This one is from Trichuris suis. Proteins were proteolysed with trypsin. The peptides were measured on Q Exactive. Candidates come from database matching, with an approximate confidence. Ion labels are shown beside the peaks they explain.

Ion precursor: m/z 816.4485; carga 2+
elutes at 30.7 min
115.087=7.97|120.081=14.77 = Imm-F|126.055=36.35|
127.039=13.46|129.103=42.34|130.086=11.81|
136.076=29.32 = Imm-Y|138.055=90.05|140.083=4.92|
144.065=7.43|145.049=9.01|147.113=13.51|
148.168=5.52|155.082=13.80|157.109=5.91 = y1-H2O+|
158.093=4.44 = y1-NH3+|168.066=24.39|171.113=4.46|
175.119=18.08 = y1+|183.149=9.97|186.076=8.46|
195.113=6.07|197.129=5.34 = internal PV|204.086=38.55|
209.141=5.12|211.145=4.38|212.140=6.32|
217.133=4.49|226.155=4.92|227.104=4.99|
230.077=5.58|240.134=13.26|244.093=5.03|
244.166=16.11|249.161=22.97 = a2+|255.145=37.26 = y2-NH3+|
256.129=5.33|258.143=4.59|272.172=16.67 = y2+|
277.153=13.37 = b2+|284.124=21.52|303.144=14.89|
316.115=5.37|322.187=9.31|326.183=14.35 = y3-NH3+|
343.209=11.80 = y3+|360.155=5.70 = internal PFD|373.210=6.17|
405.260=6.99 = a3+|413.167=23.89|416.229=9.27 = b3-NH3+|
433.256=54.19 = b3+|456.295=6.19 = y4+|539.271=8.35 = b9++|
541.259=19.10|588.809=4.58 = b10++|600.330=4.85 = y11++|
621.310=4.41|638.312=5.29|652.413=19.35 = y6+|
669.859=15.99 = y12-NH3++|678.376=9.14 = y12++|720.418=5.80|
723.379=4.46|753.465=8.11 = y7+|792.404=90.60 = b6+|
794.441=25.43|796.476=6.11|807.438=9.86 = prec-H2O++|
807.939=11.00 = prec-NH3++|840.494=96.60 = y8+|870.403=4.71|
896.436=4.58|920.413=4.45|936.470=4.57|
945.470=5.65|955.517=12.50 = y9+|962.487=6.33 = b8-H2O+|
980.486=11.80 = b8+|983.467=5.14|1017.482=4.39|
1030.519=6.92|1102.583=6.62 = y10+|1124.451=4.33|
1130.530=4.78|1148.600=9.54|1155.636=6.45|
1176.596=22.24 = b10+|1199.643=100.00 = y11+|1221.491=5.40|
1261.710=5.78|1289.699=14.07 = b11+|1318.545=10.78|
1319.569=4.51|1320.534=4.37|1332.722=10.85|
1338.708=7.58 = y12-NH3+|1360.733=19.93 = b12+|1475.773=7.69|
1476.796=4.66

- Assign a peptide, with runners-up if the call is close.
  LYRPFDSTPVIAPR
Probability correct: 0.99

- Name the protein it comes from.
  Calsequestrin (M513_06089, A0A085M6X7), residues 222 to 235 (not unique: other genes encoding it, 1).